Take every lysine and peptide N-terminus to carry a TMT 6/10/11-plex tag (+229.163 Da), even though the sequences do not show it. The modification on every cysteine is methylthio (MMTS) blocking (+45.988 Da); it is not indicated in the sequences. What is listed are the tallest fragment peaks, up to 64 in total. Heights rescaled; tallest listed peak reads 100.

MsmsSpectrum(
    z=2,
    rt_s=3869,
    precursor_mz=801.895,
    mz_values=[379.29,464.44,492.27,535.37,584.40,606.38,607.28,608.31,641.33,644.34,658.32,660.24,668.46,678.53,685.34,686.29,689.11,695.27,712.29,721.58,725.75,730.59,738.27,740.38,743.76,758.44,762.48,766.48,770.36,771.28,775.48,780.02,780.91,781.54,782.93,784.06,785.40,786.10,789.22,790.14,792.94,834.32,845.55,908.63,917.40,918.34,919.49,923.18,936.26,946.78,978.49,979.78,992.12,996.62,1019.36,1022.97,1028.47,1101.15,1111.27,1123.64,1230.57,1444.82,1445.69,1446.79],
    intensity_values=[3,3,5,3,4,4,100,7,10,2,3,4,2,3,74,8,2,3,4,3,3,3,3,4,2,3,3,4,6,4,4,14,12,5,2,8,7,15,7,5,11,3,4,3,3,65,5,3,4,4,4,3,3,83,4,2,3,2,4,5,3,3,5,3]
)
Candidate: CLDPVDTPNPTR
Probability: 99%
Mods: only the fixed ones | Matched intensity: 64% | Cleavages seen: 6 of 11 | From protein: Antileukoproteinase (SLPI, P03973) | Residues: 72-83
Interpreted peaks: y5+ at 584.40; y6+ at 685.34; y9+ at 996.62; b1+ at 379.29; b2+ at 492.27; b3+ at 607.28; b6+ at 918.34; b7+ at 1019.36; b9+ at 1230.57; y9-H2O+ at 978.49; b5-H2O+ at 785.40; a5+ at 775.48; precursor-H2O++ at 792.94; b3+ isotope at 608.31; b6+ isotope at 919.49

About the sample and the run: The sample was obtained from Homo sapiens. The digestion used trypsin. Instrument: Orbitrap Fusion Lumos; fragmentation: CID. MS2 resolution: low (0.5 m/z tolerance).